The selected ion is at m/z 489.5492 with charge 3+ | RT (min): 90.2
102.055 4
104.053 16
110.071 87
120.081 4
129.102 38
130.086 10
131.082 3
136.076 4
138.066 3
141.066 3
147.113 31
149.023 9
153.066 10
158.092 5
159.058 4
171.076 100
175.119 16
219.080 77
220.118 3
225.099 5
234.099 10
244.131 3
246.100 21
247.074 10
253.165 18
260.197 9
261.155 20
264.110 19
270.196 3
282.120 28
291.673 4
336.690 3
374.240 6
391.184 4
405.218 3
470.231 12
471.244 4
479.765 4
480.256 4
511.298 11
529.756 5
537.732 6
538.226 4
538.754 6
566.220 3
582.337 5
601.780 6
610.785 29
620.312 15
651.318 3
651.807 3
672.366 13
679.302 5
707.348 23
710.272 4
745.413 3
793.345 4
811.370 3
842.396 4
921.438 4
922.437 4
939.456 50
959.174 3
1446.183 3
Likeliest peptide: DMGSHPSEDHLNK - confident, 99%
Modifications: none | Precursor mass error: +0.1 ppm | Share of listed intensity explained: 59% | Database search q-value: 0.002
Matched peaks: y1 147.113, y2 261.155, y2++ 131.082, y3 374.240, y4 511.298, y7 842.396, y8 939.456, y8++ 470.231, y9++ 538.754, y11++ 610.785, b2 247.074, y1-H2O 129.102, y1-NH3 130.086, y2-NH3 244.131, y8-H2O 921.438, y9-H2O++ 529.756, y11-H2O++ 601.780, a2 219.080, internal SH 225.099, internal GSH-H2O 264.110, internal GSH 282.120, internal PSEDH 566.220, internal PSEDHL 679.302, Imm-E 102.055, Imm-M 104.053, Imm-H 110.071, y8-H2O isotope 922.437

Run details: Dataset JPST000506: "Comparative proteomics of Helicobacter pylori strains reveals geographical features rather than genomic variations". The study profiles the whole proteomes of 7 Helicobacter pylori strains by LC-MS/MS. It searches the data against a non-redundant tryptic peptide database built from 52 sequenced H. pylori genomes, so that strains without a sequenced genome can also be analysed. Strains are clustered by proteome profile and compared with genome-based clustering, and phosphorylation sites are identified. Recorded for this sample: organism: Helicobacter pylori. For digestion, trypsin was used.